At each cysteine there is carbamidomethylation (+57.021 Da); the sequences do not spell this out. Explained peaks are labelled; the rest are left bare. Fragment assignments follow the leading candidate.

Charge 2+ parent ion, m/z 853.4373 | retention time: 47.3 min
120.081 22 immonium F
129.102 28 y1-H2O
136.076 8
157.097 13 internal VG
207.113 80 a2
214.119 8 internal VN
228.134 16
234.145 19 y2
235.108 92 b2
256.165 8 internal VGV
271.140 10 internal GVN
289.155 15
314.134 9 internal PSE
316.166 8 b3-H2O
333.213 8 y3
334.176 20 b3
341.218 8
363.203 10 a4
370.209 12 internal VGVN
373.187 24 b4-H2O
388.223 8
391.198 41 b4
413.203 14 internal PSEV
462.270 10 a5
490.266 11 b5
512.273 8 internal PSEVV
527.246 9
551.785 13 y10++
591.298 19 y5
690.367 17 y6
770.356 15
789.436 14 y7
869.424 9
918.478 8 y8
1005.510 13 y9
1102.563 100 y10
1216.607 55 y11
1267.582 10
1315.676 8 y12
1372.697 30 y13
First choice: SFVGVNPSEVVEEVSK
Match confidence: 0.99
Formula: C75H120N18O27
Error: +1.8 ppm
Bond coverage: 12 of 15
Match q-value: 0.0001
Organism: Coprothermobacter proteolyticus
Order not shown by the fragments: S1-F2, S15-K16

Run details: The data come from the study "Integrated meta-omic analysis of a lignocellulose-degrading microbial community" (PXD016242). Sample conditions: organism: SEM1b microbial consortium (Ruminiclostridium thermocellum, Coprothermobacter proteolyticus, Methanothermobacter thermautotrophicus and others); material: cells from culture; medium: spruce cellulose medium; time: 23 h. The protease used was trypsin. Acquisition: HCD on Q Exactive.